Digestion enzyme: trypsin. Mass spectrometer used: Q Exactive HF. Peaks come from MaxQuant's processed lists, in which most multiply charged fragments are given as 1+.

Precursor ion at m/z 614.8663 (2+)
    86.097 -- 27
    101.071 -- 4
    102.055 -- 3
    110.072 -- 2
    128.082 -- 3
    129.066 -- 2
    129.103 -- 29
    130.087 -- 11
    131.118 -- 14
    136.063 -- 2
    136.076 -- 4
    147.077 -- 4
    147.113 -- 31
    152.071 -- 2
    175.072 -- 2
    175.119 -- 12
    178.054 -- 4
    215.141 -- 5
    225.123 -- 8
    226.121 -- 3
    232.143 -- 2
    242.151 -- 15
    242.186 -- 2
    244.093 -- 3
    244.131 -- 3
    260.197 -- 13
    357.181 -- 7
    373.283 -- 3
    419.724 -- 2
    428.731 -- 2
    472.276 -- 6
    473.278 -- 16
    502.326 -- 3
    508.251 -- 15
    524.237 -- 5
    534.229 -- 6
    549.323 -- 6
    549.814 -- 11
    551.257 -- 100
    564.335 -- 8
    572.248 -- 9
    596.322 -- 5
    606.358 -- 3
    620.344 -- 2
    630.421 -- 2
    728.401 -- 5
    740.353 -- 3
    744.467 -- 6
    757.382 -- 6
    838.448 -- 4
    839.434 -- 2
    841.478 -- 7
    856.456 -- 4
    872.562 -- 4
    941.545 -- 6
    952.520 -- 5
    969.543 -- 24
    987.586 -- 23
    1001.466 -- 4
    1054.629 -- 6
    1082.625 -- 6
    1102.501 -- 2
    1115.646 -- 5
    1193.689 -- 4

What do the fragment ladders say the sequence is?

The 2+ precursor ion, m/z 614.8663, has neutral mass 1227.718 Da.

Starting from water plus a proton (19.018), the y series reads from the C-terminus:
y1 147.113: +128.095 = K
y2 260.197: +113.084 = L/I
y3 373.283: +113.086 = L/I
y4 502.326: +129.043 = E
y5 630.421: +128.095 = K
y6 744.467: +114.046 = N
y7 872.562: +128.095 = K
y8 987.586: +115.024 = D
y9 1115.646: +128.060 = Q
Gap between the last y ion and the whole peptide (MH+): 113.08 = L/I

b series, read from the N-terminus, starting from a proton (1.007):
b2 242.151: +241.144 = maybe L/I + Q; order not shown
b3 357.181: +115.030 = D
b? 856.456: +499.275 = a stretch of undetermined residues
b? 969.543: +113.087 = L/I
b? 1082.625: +113.082 = L/I
Gap between the last b ion and the whole peptide (MH+, less water): 128.09 = K

The match is the peptide LQDKNKEIIK. Its calculated mass is 1227.719 Da. The steps do not tell L from I, so the letters chosen there are not shown by the ladders.

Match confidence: very high
Peak annotations:
86.097 immonium L/I
101.071 immonium Q
102.055 immonium E
129.103 y1-H2O
130.087 y1-NH3
147.113 y1
225.123 b2-NH3
242.151 b2
242.186 y2-H2O
244.093 internal QD
244.131 internal DK
260.197 y2
357.181 b3
373.283 y3
419.724 b7-H2O²⁺
428.731 b7²⁺
502.326 y4
549.323 y9-H2O²⁺
549.814 y9-NH3²⁺
606.358 parent-NH3²⁺
630.421 y5
744.467 y6
838.448 b7-H2O
839.434 b7-NH3
856.456 b7
872.562 y7
941.545 a8
952.520 b8-NH3
969.543 b8
987.586 y8
1054.629 a9
1082.625 b9
1115.646 y9